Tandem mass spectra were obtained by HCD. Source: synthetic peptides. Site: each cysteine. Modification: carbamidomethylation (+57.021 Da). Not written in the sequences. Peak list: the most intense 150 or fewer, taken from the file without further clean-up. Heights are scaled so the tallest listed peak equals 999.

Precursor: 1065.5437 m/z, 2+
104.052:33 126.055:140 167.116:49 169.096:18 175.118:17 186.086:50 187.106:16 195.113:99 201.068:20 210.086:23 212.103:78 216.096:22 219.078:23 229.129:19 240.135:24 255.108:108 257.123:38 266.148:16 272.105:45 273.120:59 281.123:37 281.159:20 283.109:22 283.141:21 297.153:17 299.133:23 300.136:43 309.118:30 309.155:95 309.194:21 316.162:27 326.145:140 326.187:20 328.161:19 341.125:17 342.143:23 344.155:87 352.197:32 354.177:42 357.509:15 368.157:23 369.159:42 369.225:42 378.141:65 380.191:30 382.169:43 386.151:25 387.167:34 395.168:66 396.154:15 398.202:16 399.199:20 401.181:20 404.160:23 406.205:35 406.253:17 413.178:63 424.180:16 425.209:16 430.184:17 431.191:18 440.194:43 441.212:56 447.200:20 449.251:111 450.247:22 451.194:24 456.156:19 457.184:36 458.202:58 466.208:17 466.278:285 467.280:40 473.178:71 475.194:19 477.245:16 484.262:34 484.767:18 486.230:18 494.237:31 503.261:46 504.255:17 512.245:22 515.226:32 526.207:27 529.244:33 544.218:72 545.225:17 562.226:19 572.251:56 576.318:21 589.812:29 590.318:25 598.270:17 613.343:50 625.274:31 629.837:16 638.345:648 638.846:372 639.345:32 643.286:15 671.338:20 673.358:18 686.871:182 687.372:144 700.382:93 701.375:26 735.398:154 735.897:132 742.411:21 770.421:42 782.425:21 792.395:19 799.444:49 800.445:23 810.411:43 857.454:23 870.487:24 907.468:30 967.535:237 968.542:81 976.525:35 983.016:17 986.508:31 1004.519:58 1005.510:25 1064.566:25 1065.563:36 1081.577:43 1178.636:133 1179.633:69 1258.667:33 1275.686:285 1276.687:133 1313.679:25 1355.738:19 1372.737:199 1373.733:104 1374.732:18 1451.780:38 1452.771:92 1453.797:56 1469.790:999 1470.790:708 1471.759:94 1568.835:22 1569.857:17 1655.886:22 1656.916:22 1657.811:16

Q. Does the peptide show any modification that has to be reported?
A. No, nothing to report.

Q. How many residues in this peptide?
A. Length: 22 residues.

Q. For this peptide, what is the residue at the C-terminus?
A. Arginine, written R.

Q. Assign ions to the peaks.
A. 175.118 y1 +R, 369.225 y3 +PP, 466.278 y4 +P, 613.343 y5 +F, 700.382 y6 +S, 799.444 y7 +V, 870.487 y8 +A, 967.535 y9 +P, 1081.577 y10 +N, 1178.636 y11 +P, 1275.686 y12 +P, 638.345 y12(2+), 1372.737 y13 +P, 686.871 y13(2+), 1469.790 y14 +P, 735.398 y14(2+), 1655.886 y16 +SV, 219.078 b2 +MS, 404.160 b5 +AGG, 475.194 b6 +A, 562.226 b7 +S, 352.197 y3-17, 449.251 y4-17, 782.425 y7-17, 1258.667 y12-17, 629.837 y12-17(2+), 1451.780 y14-18, 1452.771 y14-17, 201.068 b2-18, 272.105 b3-18, 386.151 b5-18, 457.184 b6-18, 544.218 b7-18, 643.286 b8-18, 447.200 a6, 167.116 int(PP-28), 169.096 int(PA), 186.086 int(AGG), 187.106 int(SV), 195.113 int(PP), 212.103 int(PN), 216.096 int(SAG), 257.123 int(AGGA), 273.120 int(SAGG), 283.141 int(NPA), 309.155 int(PPN), 380.191 int(PNPA), 477.245 int(PPNPA), 503.261 int(PPPPN), 576.318 int(PPNPAV), 104.052 imm M, 467.280 y4 M+1, 545.225 b7-18 M+1, 638.846 y12(2+) M+1, 639.345 y12(2+) M+2, 687.372 y13(2+) M+1, 735.897 y14(2+) M+1, 800.445 y7 M+1, 968.542 y9 M+1, 1179.633 y11 M+1, 1276.687 y12 M+1, 1373.733 y13 M+1, 1374.732 y13 M+2, 1470.790 y14 M+1

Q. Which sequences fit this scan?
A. MSAGGASVPPPPNPAVSFPPPR
Estimated confidence: very strong, 99%